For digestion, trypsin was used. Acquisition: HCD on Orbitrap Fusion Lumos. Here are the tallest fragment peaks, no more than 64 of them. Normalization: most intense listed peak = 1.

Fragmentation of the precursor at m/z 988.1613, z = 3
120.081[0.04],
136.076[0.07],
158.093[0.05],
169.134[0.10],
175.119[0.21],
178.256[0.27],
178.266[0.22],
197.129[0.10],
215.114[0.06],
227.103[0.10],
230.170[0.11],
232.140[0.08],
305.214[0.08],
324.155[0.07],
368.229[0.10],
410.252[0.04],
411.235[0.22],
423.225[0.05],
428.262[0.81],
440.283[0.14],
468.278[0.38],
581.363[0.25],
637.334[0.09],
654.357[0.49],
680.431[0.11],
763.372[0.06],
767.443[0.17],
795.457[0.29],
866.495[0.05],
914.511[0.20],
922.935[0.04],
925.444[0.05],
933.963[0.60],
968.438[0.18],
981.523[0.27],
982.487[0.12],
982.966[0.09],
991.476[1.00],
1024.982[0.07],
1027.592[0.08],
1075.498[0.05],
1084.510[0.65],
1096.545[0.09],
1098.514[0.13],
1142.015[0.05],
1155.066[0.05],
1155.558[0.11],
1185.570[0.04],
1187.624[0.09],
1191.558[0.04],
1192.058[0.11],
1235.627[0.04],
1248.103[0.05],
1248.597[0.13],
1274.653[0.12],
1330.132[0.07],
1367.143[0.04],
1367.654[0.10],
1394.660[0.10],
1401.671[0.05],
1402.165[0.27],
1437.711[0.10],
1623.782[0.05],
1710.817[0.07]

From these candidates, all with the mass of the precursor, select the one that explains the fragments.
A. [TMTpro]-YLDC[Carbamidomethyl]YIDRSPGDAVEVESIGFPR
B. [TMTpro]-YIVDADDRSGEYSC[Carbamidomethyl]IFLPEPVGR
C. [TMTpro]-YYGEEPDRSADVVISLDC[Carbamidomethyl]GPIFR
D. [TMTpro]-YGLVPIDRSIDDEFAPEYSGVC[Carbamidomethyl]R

B = [TMTpro]-YIVDADDRSGEYSC[Carbamidomethyl]IFLPEPVGR.

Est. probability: 99%
Identified fragments: 120.081: imm. F, 136.076: imm. Y, 158.093: y1-NH3, 169.134: int(PV-CO), 175.119: y1, 197.129: int(PV), 215.114: y2-NH3, 227.103: int(PE), 232.140: y2, 305.214: tag ion, 324.155: int(PEP), 410.252: y4-H2O, 411.235: y4-NH3, 423.225: int(PEPV), 428.262: y4, 440.283: a1, 468.278: b1, 581.363: b2, 637.334: y6-NH3, 654.357: y6, 680.431: b3, 763.372: b11^2, 767.443: y7, 795.457: b4, 866.495: b5, 914.511: y8, 925.444: y16-NH3^2, 933.963: y16^2, 968.438: b14^2, 981.523: b6, 982.487: p-NH3^3, 982.966: y17-NH3^2, 991.476: y17^2, 1024.982: b15^2, 1027.592: y9, 1075.498: y19-H2O^2, 1084.510: y19^2, 1096.545: b7, 1098.514: b16^2, 1142.015: y20^2, 1155.066: b17^2, 1155.558: b17^2 M+1, 1187.624: y10, 1191.558: y21^2, 1192.058: y21^2 M+1, 1235.627: b8-NH3, 1248.103: y22^2, 1248.597: y22^2 M+1, 1274.653: y11, 1437.711: y12, 1623.782: y14, 1710.817: y15